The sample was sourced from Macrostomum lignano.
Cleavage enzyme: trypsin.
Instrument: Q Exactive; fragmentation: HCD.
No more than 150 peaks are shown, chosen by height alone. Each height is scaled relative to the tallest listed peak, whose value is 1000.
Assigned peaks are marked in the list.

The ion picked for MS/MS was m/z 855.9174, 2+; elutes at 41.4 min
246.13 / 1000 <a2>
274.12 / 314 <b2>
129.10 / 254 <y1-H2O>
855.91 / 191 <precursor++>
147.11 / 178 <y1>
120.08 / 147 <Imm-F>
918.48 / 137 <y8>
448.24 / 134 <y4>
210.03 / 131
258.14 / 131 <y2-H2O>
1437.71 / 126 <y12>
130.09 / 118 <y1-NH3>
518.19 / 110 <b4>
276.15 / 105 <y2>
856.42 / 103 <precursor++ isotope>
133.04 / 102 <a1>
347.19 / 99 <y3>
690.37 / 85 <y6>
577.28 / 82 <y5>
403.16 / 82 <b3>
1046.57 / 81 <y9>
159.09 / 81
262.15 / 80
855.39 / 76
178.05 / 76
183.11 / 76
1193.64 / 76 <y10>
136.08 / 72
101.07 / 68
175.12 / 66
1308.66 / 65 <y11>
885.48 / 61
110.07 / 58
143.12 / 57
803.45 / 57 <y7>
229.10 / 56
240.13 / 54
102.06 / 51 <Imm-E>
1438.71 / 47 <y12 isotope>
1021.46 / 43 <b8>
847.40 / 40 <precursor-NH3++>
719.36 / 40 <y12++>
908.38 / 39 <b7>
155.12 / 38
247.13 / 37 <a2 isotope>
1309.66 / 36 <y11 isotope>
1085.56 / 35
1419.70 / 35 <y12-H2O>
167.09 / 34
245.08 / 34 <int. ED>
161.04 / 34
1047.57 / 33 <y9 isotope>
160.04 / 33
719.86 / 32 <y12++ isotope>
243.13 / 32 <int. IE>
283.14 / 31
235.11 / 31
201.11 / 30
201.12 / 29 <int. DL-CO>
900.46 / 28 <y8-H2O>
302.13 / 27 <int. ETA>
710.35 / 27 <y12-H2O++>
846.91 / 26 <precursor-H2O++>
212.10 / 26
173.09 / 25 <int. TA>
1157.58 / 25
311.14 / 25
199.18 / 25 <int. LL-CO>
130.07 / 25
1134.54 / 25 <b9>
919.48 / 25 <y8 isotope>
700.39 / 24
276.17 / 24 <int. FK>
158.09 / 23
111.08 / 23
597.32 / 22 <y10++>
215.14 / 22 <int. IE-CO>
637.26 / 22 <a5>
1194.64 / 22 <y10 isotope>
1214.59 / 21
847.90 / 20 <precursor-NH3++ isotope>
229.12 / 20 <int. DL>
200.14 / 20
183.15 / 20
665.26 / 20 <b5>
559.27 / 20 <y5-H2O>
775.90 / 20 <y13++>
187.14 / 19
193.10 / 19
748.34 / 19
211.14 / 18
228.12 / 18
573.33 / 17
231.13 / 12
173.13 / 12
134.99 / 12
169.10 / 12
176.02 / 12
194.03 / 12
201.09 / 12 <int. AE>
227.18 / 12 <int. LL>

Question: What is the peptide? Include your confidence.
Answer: C[Carbamidomethyl]IEDFKDLLETAEK (prob. 99%)

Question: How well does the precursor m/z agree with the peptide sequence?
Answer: The theoretical value, m/z 855.9164, yields a relative error of +1.2 ppm.

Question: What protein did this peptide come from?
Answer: VWFA domain-containing protein (A0A1I8FZQ7), residues 1435 to 1448 (not unique: other genes encoding it, 6).

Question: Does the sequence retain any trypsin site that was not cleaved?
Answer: Missed cleavages: 1; C-terminal to K6.

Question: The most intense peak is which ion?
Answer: That's a2 at m/z 246.13, in other words the first 2 residues (CI), charge 1+, minus CO.